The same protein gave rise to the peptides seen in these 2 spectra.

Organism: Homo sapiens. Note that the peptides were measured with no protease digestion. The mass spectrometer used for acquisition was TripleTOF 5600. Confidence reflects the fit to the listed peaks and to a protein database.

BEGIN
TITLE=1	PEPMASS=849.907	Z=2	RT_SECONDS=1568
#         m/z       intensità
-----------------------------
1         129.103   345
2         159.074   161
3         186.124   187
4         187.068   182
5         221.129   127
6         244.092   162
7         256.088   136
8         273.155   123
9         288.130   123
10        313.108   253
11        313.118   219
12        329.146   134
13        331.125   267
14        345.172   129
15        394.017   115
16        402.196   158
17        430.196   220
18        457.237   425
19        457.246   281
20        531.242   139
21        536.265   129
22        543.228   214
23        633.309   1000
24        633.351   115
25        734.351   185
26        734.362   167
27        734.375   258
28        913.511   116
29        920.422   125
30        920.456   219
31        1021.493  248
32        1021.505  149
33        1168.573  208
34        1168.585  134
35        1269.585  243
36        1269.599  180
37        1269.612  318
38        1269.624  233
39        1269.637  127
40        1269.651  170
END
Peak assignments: 159.074 -> a2 | 186.124 -> internal GK | 187.068 -> b2 | 256.088 -> b3-H2O | 273.155 -> internal SGK | 288.130 -> internal TW | 313.118 -> b4-H2O | 329.146 -> internal PSSG | 331.125 -> b4 | 345.172 -> y4-NH3 | 402.196 -> a5 | 430.196 -> b5 | 457.237 -> internal PSSGK | 531.242 -> b6 | 536.265 -> y6 | 633.309 -> y7 | 734.362 -> y8 | 920.456 -> y9 | 1021.493 -> y10 | 1168.573 -> y11 | 1269.612 -> y12
Interpretation: DASGVTFTWTPSSGKSA [very strong, 99%]

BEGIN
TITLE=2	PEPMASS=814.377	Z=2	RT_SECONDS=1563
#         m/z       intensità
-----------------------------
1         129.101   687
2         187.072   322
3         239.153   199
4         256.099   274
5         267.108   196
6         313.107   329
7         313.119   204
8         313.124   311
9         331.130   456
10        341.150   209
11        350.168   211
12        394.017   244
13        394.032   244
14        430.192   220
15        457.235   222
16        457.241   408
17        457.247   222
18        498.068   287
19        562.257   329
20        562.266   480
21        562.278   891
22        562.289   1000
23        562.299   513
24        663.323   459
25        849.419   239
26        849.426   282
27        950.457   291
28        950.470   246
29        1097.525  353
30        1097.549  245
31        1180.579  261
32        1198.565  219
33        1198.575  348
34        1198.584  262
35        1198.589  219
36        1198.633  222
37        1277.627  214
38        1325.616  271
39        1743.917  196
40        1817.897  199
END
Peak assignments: 187.072 -> b2 | 256.099 -> b3-H2O | 313.119 -> b4-H2O | 331.130 -> b4 | 350.168 -> internal TFT | 430.192 -> b5 | 457.241 -> internal PSSGK | 562.278 -> y6 | 663.323 -> y7 | 849.419 -> y8 | 950.457 -> y9 | 1097.525 -> y10 | 1180.579 -> y11-H2O | 1198.575 -> y11
Interpretation: DASGVTFTWTPSSGKS [very strong, 99%]

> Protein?
Immunoglobulin heavy constant alpha 1 (IGHA1, P01876).

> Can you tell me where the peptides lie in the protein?
DASGVTFTWTPSSGKS (154-169), DASGVTFTWTPSSGKSA (154-170).

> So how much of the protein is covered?
17 of 398 residues (4%).